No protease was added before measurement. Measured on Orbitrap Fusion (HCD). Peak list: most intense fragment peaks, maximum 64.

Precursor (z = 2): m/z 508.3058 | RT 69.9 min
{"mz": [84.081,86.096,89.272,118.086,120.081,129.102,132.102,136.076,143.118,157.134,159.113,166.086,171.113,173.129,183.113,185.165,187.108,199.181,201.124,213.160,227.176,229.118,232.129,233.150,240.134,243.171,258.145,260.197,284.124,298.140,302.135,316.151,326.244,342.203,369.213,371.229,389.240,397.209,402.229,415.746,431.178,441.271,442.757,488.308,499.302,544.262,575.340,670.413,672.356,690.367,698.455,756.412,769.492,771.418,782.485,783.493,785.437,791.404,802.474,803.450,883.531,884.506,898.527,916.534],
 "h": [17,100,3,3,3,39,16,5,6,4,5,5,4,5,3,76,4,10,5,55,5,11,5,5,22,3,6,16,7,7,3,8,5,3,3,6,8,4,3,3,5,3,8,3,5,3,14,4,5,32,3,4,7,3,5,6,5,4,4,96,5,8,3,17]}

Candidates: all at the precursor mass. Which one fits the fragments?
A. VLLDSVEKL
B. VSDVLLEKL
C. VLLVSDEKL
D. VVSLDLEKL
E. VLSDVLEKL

Answer: A (VLLDSVEKL).

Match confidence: high
What each peak is: 86.096: immonium L/I | 803.450: y(7) | 185.165: a(2) | 213.160: b(2) | 690.367: y(6) | 240.134: internal EK-H2O | 916.534: y(8) | 84.081: immonium K-NH3 | 260.197: y(2) | 132.102: y(1) | 575.340: y(5) | 229.118: internal LD | 199.181: internal LL-CO | 884.506: b(8) | 442.757: b(8) 2+ | 316.151: internal LDS | 389.240: y(3) | 298.140: internal LDS-H2O | 284.124: internal DSV-H2O | 258.145: internal EK | 371.229: y(3)-H2O | 326.244: b(3) | 227.176: internal LL | 159.113: internal SV-CO | 201.124: internal LD-CO | 785.437: y(7)-H2O | 672.356: y(6)-H2O | 431.178: internal DSVE | 499.302: p-H2O 2+ | 756.412: b(7) | 187.108: internal SV | 243.171: y(2)-NH3 | 402.229: y(7) 2+ | 302.135: internal DSV | 441.271: b(4) | 898.527: y(8)-H2O | 488.308: y(4) | 342.203: internal LLD